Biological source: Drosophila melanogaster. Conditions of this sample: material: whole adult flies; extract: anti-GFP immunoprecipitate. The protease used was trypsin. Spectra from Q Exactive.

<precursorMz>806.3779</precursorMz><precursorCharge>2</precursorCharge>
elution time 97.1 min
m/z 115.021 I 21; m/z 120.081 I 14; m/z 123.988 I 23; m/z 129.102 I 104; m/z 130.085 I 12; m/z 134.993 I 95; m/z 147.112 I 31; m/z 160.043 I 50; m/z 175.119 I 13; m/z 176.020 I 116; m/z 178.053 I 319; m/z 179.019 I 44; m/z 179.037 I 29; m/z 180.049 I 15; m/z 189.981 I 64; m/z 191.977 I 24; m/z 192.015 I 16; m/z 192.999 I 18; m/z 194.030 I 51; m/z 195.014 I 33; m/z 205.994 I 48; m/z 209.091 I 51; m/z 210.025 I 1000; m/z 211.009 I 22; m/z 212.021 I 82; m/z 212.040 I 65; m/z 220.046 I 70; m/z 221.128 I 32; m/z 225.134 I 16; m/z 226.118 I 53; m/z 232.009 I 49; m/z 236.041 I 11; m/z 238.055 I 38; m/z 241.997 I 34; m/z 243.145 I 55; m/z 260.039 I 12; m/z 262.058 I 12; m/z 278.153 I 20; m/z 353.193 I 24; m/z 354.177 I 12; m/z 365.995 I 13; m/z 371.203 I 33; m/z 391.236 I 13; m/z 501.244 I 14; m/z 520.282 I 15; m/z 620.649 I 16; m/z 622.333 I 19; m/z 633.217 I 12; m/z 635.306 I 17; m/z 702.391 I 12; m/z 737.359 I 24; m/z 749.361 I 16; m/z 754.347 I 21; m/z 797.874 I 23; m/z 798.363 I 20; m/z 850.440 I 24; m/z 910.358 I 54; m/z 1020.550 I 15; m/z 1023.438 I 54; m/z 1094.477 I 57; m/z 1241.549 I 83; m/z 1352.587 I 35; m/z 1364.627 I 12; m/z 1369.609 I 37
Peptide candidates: {"NKQFAIC(cam)DDELMK": "secure"}
Theoretical neutral mass: 1610.7433 Da
Precursor error: -1.3 ppm
Share of listed intensity explained: 23%
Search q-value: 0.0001
Protein: LD45195p (Non2, Q9VZY0)
Precursor neutral mass: 1610.741 Da
Order taken from the database: C7-D8
Fragment assignments: imm. F (120.081), y1-H2O (129.102), y1-NH3 (130.085), y1 (147.112), b2-H2O (225.134), b2-NH3 (226.118), b2 (243.145), y2 (278.153), b3-H2O (353.193), b3-NH3 (354.177), b3 (371.203), y3 (391.236), b4-NH3 (501.244), y4 (520.282), y5 (635.306), b6 (702.391), y12²⁺ (749.361), y7 (910.358), y8 (1023.438), y9 (1094.477), y10 (1241.549), y11-NH3 (1352.587), y11 (1369.609)